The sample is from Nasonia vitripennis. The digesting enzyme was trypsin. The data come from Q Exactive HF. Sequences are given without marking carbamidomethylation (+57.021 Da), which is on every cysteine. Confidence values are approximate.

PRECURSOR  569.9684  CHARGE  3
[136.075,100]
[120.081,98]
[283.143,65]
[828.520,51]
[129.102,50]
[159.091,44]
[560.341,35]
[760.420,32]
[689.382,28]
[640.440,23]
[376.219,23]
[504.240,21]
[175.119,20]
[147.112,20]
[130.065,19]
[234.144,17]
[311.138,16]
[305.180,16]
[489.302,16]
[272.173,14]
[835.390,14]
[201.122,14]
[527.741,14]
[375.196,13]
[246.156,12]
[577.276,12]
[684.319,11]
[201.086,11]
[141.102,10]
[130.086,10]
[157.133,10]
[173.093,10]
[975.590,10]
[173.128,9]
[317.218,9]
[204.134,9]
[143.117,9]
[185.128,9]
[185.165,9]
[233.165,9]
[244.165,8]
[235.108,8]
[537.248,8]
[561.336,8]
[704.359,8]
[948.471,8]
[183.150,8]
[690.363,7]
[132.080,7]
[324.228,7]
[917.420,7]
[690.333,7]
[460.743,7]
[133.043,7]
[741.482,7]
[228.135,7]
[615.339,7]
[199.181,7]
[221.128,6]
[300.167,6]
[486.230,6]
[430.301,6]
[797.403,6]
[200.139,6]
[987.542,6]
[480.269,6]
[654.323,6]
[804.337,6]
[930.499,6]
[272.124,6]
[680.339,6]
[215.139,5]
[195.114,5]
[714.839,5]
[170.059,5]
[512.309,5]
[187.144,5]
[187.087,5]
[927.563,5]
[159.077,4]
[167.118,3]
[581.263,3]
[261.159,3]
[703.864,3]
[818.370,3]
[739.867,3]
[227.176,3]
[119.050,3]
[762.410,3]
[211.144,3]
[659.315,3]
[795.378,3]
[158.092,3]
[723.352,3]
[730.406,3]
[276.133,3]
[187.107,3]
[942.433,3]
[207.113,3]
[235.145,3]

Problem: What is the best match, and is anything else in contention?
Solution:
* MKWFQGGIAEAIAASK (0.99)

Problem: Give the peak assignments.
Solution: 120.081 = Imm-F, 129.102 = y(1)-H2O, 130.086 = y(1)-NH3, 147.112 = y(1), 159.091 = Imm-W, 228.135 = int(GGI), 234.144 = y(2), 272.124 = int(AEA), 305.180 = y(3), 376.219 = y(4), 489.302 = y(5), 560.341 = y(6), 689.382 = y(7), 760.420 = y(8), 818.370 = b(7)-NH3, 835.390 = b(7), 948.471 = b(8), 987.542 = y(11)

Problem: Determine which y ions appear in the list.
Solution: y1, y2, y3, y4, y5, y6, y7, y8 and y11.

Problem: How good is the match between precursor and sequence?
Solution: The deviation from the calculated m/z of 569.9677 is +1.1 ppm.

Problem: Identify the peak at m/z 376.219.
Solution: m/z 376.219 is y(4): the last 4 residues (AASK), charge 1+.

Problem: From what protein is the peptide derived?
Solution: UBX domain-containing protein 4 (A0A7M7G2K5), residues 1 to 16 (not unique: other genes encoding it, 1).